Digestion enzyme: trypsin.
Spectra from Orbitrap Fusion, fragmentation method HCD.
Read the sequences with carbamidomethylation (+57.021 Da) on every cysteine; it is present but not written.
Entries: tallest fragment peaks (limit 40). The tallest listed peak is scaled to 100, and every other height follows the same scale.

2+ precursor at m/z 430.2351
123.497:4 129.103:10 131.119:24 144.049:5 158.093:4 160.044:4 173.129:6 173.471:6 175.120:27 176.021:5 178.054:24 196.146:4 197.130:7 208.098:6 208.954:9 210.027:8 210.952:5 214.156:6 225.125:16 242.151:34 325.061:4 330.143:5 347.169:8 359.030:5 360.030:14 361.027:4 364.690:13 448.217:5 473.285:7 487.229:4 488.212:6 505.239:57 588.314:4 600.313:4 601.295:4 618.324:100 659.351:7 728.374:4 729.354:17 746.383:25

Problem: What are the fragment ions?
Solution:
* 175.12 = y1 +R
* 347.17 = y3 +GD
* 448.22 = y4 +T
* 505.24 = y5 +G
* 618.32 = y6 +I
* 746.38 = y7 +Q
* 242.15 = b2 +IQ
* 158.09 = y1-NH3
* 330.14 = y3-NH3
* 487.23 = y5-H2O
* 488.21 = y5-NH3
* 600.31 = y6-H2O
* 601.30 = y6-NH3
* 728.37 = y7-H2O
* 729.35 = y7-NH3
* 364.69 = y7-H2O++
* 225.13 = b2-NH3
* 214.16 = a2

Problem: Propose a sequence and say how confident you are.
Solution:
1) IQIGTGDR | high, 99%

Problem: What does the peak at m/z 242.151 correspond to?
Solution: That peak, m/z 242.151, is b2: the first 2 residues (IQ), charge 1+.

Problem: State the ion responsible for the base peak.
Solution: For m/z 618.324, the assignment is y6: the last 6 residues (IGTGDR), charge 1+.

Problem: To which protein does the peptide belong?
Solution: Peptide chain release factor 1 (RF1, Q1Q233, Kuenenia stuttgartiensis), residues 296 to 303.